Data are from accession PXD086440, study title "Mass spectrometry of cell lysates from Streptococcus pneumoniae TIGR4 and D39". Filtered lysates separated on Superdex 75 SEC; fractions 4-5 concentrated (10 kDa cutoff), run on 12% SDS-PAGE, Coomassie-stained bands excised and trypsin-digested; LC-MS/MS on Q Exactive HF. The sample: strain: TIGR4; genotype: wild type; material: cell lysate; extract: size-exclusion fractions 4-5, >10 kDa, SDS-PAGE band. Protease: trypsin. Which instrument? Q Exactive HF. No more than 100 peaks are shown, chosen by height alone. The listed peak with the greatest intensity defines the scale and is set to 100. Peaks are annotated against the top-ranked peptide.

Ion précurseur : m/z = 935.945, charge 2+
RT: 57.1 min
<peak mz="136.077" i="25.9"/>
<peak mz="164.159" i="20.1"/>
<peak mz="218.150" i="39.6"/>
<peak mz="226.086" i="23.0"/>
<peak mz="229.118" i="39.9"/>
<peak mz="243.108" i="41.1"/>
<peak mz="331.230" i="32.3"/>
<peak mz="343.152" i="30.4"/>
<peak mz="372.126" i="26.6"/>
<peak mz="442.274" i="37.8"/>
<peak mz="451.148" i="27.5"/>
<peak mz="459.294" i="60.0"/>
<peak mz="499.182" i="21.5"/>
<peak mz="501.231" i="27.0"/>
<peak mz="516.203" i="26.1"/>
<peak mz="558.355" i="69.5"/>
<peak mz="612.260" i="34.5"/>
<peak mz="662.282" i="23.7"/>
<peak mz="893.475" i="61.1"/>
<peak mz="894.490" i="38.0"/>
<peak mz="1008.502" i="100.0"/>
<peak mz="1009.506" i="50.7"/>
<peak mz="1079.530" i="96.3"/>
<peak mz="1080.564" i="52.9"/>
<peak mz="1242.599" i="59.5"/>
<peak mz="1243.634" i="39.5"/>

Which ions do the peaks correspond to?
136.077 = imm Y, 218.150 = y2, 229.118 = b2, 243.108 = NQ internal, 331.230 = y3, 451.148 = N[Deamidated]GYD internal, 459.294 = y4, 501.231 = b5, 558.355 = y5, 612.260 = b6-NH3, 893.475 = y8, 1008.502 = y9, 1009.506 = y9 13C, 1079.530 = y10, 1242.599 = y11

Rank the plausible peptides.
IDGTNQYAN[Deamidated]GYDVQIAK
Confidence in the match: 99%

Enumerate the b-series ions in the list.
b2 and b5.

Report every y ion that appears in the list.
y2, y3, y4, y5, y8, y9, y10 and y11.

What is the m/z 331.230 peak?
The ion at m/z 331.230 is y3, corresponding to the last 3 residues (IAK), charge 1+.